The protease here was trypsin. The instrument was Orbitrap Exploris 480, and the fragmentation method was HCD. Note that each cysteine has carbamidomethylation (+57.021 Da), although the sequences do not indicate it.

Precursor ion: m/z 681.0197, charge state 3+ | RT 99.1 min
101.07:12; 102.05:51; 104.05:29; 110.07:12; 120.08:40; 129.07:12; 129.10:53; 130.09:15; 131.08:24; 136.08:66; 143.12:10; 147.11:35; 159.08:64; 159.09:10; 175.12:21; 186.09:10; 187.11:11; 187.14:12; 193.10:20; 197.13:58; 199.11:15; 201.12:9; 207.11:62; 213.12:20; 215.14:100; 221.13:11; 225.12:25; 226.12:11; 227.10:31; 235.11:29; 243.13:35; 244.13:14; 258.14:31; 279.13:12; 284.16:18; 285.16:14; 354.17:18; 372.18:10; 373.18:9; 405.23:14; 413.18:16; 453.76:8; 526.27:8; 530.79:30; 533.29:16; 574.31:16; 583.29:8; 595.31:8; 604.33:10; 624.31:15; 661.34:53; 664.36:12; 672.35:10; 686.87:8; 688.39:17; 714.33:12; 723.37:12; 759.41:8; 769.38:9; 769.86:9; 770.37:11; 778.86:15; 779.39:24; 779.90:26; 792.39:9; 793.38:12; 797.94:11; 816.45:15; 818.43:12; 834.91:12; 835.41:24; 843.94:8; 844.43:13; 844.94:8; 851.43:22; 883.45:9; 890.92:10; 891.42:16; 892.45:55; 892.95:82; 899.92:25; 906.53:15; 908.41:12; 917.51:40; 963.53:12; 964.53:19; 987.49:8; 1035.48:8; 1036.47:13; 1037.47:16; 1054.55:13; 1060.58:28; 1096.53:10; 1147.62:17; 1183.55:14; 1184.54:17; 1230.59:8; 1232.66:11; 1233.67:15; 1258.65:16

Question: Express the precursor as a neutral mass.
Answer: It comes to 2040.037 Da, via (m/z − 1.00728) × 3.

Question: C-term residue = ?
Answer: K, that is, lysine.

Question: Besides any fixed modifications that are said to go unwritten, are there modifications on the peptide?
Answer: No.

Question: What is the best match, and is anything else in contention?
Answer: SAVPEWLGFHTGAPLTTEK
Confidence in the match: almost certain, 99%
Also possible: none

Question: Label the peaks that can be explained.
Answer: 102.05 -> immonium E | 110.07 -> immonium H | 120.08 -> immonium F | 129.10 -> y1-H2O | 130.09 -> y1-NH3 | 131.08 -> a2 | 147.11 -> y1 | 159.08 -> b2 | 159.09 -> immonium W | 258.14 -> b3 | 413.18 -> internal PEW | 526.27 -> internal PEWL | 574.31 -> y5-NH3 | 583.29 -> internal PEWLG | 688.39 -> y6 | 759.41 -> y7 | 779.39 -> y14^2 | 816.45 -> y8 | 834.91 -> y15-H2O^2 | 835.41 -> y15-NH3^2 | 843.94 -> y15^2 | 883.45 -> b17^2 | 892.45 -> y16^2 | 892.95 -> y16^2 13C | 917.51 -> y9 | 987.49 -> b9 | 1054.55 -> y10 | 1258.65 -> y12
Another precursor seems to contribute: EIELEDKFENMGAQMVR [z=3] - 175.12 -> y1 | 243.13 -> b2 | 405.23 -> y3 | 533.29 -> y4 | 604.33 -> y5 | 661.34 -> y6 | 792.39 -> y7